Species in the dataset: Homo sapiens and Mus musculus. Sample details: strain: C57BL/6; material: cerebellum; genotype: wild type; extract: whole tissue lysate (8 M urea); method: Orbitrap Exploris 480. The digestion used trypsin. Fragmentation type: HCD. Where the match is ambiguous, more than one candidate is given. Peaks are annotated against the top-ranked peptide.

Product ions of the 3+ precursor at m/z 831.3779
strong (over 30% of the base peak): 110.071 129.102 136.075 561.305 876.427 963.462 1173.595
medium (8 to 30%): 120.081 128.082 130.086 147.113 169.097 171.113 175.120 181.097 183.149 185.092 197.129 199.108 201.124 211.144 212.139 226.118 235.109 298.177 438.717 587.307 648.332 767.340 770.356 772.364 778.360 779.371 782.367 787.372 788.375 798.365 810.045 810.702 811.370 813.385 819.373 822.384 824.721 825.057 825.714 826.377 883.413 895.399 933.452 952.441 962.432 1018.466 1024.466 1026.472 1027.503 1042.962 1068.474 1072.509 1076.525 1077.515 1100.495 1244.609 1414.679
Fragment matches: 147.113 (y1 +K), 561.305 (y5), 648.332 (y6 +S), 779.371 (y7 +M), 876.427 (y8 +P), 438.717 (y8^2), 963.462 (y9 +S), 1076.525 (y10 +L), 1173.595 (y11 +P), 587.307 (y11^2), 235.109 (b2 +YA), 129.102 (y1-H2O), 130.086 (y1-NH3), 825.714 (precursor-NH3^3), 169.097 (AP internal), 171.113 (PT-CO internal), 181.097 (PT-H2O internal), 183.149 (PL-CO internal), 185.092 (SP internal), 199.108 (PT internal), 201.124 (LS internal), 211.144 (PL internal), 298.177 (PLS internal), 120.081 (imm(F)), 136.075 (imm(Y))
Candidates:
1. YAYFNGC(+57.02)SSPTAPLSPMSPPGYK (fairly confident)
Mods: carbamidomethylation on C7
Theoretical neutral mass: 2491.1188 Da
Mass error: -2.8 ppm
Explained intensity: 61%
Backbone bonds with an ion: 9 of 22
Observed mass: 2491.112 Da
Order not shown by the fragments: Y1-A2, Y3-A12, P19-Y22